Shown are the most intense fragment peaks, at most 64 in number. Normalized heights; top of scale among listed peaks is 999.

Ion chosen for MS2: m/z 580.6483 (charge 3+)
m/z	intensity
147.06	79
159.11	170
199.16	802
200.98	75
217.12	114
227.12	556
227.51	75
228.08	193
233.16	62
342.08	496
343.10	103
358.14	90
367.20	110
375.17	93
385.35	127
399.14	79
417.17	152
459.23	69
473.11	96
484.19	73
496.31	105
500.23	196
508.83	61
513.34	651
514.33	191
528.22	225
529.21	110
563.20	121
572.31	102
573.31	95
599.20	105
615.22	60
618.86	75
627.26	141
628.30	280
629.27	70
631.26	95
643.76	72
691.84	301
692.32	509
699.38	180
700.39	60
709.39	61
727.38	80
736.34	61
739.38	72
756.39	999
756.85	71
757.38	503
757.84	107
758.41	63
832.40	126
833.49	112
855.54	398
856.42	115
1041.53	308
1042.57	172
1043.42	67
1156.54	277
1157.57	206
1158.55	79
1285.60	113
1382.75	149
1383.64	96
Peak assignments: 147.06 (y1 +K) | 513.34 (y4 +PLR) | 699.38 (y5 +W) | 756.39 (y6 +G) | 855.54 (y7 +V) | 1156.54 (y9 +DW) | 1285.60 (y10 +E) | 643.76 (y10++) | 1382.75 (y11 +P) | 692.32 (y11++) | 757.84 (y12++ +M) | 227.12 (b2 +IL) | 358.14 (b3 +M) | 496.31 (y4-NH3) | 739.38 (y6-NH3) | 199.16 (a2) | 1041.53 (y8 or b9) | 159.11 (Imm-W) | 514.33 (y4 isotope) | 700.39 (y5 isotope) | 856.42 (y7 isotope) | 1157.57 (y9 isotope) | 1383.64 (y11 isotope)
Plausible peptides:
- ILMPEDWVGWPLRK	confident, 99%
Chemical formula: C83H126N20O19S | Calculated mass: 1738.9229 Da | Mass error: +0.1 ppm | Bond coverage: 9 of 13 | Source protein: NAD(P)H-quinone oxidoreductase subunit J (ndhJ, Q10YT5) | Location: 140-153 | Neutral mass: 1738.923 Da

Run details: Taxon: Trichodesmium erythraeum IMS101. Experimental condition: strain: IMS101. Proteolysis: trypsin. Instrument of acquisition: Orbitrap Fusion. Fragment tolerance: 0.5 m/z.